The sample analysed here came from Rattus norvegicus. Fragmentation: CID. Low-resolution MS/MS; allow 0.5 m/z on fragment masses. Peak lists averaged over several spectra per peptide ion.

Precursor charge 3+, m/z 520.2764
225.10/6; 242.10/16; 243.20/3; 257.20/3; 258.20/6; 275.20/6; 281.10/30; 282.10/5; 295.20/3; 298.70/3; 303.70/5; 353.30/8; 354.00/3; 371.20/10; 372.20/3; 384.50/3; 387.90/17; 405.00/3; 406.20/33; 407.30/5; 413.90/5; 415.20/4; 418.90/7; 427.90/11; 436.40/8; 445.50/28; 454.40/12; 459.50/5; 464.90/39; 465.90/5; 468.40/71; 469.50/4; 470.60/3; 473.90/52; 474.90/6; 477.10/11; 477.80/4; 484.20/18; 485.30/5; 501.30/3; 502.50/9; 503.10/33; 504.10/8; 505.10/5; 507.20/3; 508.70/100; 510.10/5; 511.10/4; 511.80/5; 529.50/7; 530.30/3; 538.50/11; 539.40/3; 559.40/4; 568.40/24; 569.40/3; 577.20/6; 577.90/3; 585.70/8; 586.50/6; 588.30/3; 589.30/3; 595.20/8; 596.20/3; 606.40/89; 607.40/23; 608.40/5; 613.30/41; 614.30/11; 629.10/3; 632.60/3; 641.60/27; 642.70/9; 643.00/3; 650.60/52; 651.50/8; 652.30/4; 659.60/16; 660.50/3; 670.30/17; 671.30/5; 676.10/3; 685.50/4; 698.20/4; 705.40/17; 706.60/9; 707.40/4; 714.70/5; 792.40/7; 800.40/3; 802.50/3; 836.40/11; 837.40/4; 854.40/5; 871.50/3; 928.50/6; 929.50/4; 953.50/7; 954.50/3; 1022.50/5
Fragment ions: {"y(2)": 275.20, "y(3)": 406.20, "y(5)": 606.40, "y(6)": 705.40, "y(7)": 792.40, "y(8)²⁺": 445.50, "y(9)²⁺": 473.90, "y(10)²⁺": 538.50, "y(12)²⁺": 659.60, "b(2)": 242.10, "b(3)": 371.20, "b(4)": 484.20, "b(5)": 613.30, "b(6)": 670.30, "b(8)": 854.40, "b(8)²⁺": 427.90, "b(9)": 953.50, "b(9)²⁺": 477.10, "y(4)-H2O": 501.30, "y(5)-H2O": 588.30, "y(5)-NH3": 589.30, "y(7)-H2O²⁺": 387.90, "y(8)-H2O²⁺": 436.40, "y(9)-H2O²⁺": 464.90, "b(2)-NH3": 225.10, "b(8)-H2O": 836.40, "b(9)-H2O²⁺": 468.40, "b(11)-H2O²⁺": 568.40, "b(5)-H2O or y(11)²⁺": 595.20, "b(3) iso1": 372.20, "y(3) iso1": 407.30, "b(4) iso1": 485.30, "y(5) iso1": 607.40, "b(5) iso1": 614.30, "b(6) iso1": 671.30, "y(6) iso1": 706.60, "b(9) iso1": 954.50}
Peptide call: LQEIEGPSVSIMQK 0.99
Modified residues: none | Calculated monoisotopic mass: 1557.8072 Da | Order not shown by the fragments: L1-Q2, S10-I11, Q13-K14